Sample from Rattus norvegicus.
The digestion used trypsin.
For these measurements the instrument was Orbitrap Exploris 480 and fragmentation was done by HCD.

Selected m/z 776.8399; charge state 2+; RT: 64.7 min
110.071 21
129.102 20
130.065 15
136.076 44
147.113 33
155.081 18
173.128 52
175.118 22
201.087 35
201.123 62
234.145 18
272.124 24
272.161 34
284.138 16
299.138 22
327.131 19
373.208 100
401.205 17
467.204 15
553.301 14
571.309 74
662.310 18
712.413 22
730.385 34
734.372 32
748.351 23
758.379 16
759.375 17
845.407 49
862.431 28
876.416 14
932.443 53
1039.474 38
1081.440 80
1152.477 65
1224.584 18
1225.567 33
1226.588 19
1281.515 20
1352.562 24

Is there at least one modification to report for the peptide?
Modified: yes (methylthio (MMTS) blocking on C6).

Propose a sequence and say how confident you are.
SLAEAC[+45.9877]SDGDVNAVR 0.99

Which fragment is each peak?
a4 (373.208); y10 (1081.440); y11 (1152.477); b2 (201.123); y9 (932.443); a2 (173.128); y8 (845.407); AE internal (201.087); b3 (272.161); y7 (730.385); AEA internal (272.124); y13 (1352.562); y1 (175.118); y12 (1281.515); b4 (401.205)

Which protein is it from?
K Homology domain-containing protein (Ankhd1, A0ABK0LAD1), residues 201 to 215 (other genes whose proteins hold it: 1).